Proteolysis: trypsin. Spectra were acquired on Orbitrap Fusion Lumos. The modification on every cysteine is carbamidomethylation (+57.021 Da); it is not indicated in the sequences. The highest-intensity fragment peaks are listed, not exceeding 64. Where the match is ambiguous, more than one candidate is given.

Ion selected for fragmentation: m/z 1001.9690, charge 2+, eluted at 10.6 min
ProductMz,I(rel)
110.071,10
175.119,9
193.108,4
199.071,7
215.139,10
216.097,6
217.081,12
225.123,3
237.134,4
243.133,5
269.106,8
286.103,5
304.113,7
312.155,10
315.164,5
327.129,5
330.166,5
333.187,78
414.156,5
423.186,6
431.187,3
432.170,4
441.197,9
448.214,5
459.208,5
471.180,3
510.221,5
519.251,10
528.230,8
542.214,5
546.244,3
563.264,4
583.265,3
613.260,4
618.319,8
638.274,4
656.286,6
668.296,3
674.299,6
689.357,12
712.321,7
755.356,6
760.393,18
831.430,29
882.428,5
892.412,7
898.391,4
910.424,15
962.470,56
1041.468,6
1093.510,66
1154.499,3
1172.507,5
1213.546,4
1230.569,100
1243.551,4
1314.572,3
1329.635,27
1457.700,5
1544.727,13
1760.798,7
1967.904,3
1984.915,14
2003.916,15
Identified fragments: 110.07 -> imm(H) | 175.12 -> y1 | 199.07 -> int. SE-H2O | 215.14 -> a2 | 216.10 -> int. SQ | 217.08 -> int. SE | 225.12 -> b2-H2O | 237.13 -> int. VH | 243.13 -> b2 | 269.11 -> int. HM | 286.10 -> int. SES-H2O | 304.11 -> int. SES | 312.16 -> b3-H2O | 315.16 -> int. SQV | 330.17 -> b3 | 333.19 -> y3 | 431.19 -> y4-NH3 | 432.17 -> int. SESQ | 441.20 -> b4-H2O | 448.21 -> y4 | 459.21 -> b4 | 471.18 -> int. HMMA | 519.25 -> y5 | 528.23 -> b5-H2O | 546.24 -> b5 | 618.32 -> y6 | 656.29 -> b6-H2O | 674.30 -> b6 | 689.36 -> y7 | 755.36 -> b7-H2O | 760.39 -> y8 | 831.43 -> y9 | 882.43 -> a8 | 892.41 -> b8-H2O | 910.42 -> b8 | 962.47 -> y10 | 1041.47 -> b9 | 1093.51 -> y11 | 1154.50 -> b10-H2O | 1172.51 -> b10 | 1213.55 -> y12-NH3 | 1230.57 -> y12 | 1243.55 -> b11 | 1314.57 -> b12 | 1329.64 -> y13 | 1457.70 -> y14 | 1544.73 -> y15 | 1760.80 -> y17
Assignment: ELSESQVHMMAAAVADGTR (confidence 0.99)
Modifications: none
Formula: C81H135N25O30S2
Monoisotopic mass: 2001.9248 Da
Error: -0.7 ppm
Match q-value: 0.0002
Neutral mass: 2001.923 Da